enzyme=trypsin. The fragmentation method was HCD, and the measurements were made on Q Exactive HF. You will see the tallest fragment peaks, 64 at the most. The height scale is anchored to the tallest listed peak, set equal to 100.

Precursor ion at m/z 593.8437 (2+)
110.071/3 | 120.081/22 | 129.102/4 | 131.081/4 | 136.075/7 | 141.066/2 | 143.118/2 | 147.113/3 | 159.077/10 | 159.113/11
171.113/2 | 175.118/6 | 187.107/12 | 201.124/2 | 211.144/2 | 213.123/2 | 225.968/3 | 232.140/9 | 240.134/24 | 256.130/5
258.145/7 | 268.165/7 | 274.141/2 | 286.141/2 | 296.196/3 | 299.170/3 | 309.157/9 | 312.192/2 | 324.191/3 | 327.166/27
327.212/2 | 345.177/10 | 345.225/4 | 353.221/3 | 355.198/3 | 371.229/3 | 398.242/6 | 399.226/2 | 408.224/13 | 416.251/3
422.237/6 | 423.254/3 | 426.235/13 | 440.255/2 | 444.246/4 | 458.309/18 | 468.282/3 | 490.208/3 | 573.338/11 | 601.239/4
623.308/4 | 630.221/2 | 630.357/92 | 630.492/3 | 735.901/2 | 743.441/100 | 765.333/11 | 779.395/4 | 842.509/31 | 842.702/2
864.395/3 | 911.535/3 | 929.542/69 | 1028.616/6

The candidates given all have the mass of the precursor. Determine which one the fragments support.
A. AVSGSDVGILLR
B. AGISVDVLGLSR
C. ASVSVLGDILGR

C.

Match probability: 99%
Matched peaks:
* 131.081 = a2
* 141.066 = b2-H2O
* 143.118 = int. LG-CO
* 159.077 = b2
* 159.113 = int. SV-CO
* 171.113 = int. LG
* 175.118 = y1
* 187.107 = int. SV
* 232.140 = y2
* 240.134 = b3-H2O
* 256.130 = int. SVS-H2O
* 258.145 = b3
* 274.141 = int. SVS
* 286.141 = int. LGD
* 327.166 = b4-H2O
* 327.212 = y3-H2O
* 345.177 = b4
* 345.225 = y3
* 399.226 = int. LGDI
* 416.251 = a5
* 426.235 = b5-H2O
* 444.246 = b5
* 458.309 = y4
* 573.338 = y5
* 630.357 = y6
* 743.441 = y7
* 842.509 = y8
* 911.535 = y9-H2O
* 929.542 = y9
* 1028.616 = y10